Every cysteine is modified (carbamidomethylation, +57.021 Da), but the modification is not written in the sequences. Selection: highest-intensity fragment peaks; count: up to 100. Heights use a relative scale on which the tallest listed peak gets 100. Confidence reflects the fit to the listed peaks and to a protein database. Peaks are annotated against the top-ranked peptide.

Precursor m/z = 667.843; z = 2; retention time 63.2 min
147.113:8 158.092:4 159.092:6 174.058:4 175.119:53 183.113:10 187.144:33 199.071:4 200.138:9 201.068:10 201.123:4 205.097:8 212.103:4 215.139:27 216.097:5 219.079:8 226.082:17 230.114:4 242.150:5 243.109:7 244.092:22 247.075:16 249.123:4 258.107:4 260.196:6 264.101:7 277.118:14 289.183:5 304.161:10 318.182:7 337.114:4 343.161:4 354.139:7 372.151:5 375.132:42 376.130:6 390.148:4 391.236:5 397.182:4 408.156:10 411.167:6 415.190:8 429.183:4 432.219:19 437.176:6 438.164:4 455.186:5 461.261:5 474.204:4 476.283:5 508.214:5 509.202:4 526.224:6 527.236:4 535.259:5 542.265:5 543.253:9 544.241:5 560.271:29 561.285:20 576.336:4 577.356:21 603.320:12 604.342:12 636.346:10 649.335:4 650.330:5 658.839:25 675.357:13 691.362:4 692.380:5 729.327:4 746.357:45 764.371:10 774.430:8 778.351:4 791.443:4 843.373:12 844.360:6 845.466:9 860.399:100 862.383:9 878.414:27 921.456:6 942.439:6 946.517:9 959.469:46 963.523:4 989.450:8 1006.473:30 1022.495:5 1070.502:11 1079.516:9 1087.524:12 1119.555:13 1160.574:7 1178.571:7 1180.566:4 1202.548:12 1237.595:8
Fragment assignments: y1 +R at 175.12, y4 +VFR at 577.36, y5 +D at 692.38, y6 +V at 791.44, y8 +TA at 963.52, y10++ +NQ at 603.32, b2 +EN at 244.09, b3 +Q at 372.15, b5 +TA at 544.24, b10 at 1160.57, y1-NH3 at 158.09, y3-NH3 at 461.26, y5-NH3 at 675.36, y6-NH3 at 774.43, y7-NH3 at 845.47, y8-NH3 at 946.52, b2-H2O at 226.08, b3-H2O at 354.14, b4-H2O at 455.19, b5-H2O at 526.22, a2 at 216.10, parent-H2O++ at 658.84, NQTA internal at 415.19
Match: ENQTAVDVFRR
Confidence in the match: 99%
Runners-up: n/a
Monoisotopic mass: 1333.6739 Da
Intensity explained: 23%
Backbone bonds with an ion: 7 of 10
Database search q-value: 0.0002
From protein: GTP-binding protein Rheb (RHEB, Q15382)
Position in protein: 152-162
Observed mass: 1333.671 Da
Order not fixed by the main ion series: T4-A5, V8-R10
Probably co-isolated: MDQVNWQQER, charge 2, m/z 667.30; its peaks: b2 at 247.08, y2 at 304.16, b3 at 375.13, y3 at 432.22, b4 at 474.20, y5 at 746.36, y6 at 860.40, y7 at 959.47, y8 at 1087.52, y9 at 1202.55

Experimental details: The analysed material came from Homo sapiens. Sample conditions: material: primary meningeal cells; extract: tryptic digest, total proteome. Digestion: trypsin. Measurements were performed with Q Exactive HF as the instrument.